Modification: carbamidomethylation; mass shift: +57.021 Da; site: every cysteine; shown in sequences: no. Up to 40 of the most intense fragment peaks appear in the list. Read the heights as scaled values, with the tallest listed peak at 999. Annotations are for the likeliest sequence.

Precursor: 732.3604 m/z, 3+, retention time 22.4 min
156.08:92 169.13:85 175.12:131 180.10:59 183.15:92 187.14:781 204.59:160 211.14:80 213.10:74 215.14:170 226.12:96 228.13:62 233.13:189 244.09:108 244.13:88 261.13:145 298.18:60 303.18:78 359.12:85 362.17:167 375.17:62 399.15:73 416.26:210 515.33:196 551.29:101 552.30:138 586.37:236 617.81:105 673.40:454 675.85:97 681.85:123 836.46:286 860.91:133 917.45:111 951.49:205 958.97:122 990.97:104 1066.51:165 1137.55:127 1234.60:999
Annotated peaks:
- 175.12: y1 +R
- 303.18: y2 +Q
- 416.26: y3 +L
- 515.33: y4 +V
- 586.37: y5 +A
- 673.40: y6 +S
- 836.46: y7 +Y
- 951.49: y8 +D
- 1066.51: y9 +D
- 1137.55: y10 +A
- 1234.60: y11 +P
- 617.81: y11²⁺
- 681.85: y12²⁺ +K
- 860.91: y15²⁺ +NED
- 917.45: y16²⁺ +L
- 990.97: y17²⁺ +M[+15.9949]
- 215.14: b2 +TL
- 362.17: b3 +M[+15.9949]
- 958.97: y17-CH4SO²⁺
- 298.18: b3-CH4SO
- 187.14: a2
- 228.13: internal LN
- 233.13: internal LM[+15.9949]-CO
- 244.09: internal NE
- 244.13: internal DK
- 261.13: internal LM[+15.9949]
- 359.12: internal NED
- 375.17: internal M[+15.9949]LN
- 399.15: internal PADD
Suggested sequence: TLM[+15.9949]LNEDKPADDYSAVLQR
Confidence: secure, 99%
Modifications: oxidation on M3
Monoisotopic mass: 2194.0576 Da
Bonds covered: 15 of 18
Observed mass: 2194.059 Da
Residues the ladder does not order: T1-L2, N5-D7

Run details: Species of origin: Mus musculus. Peptides were produced with trypsin as the protease. These are HCD spectra acquired on Q Exactive.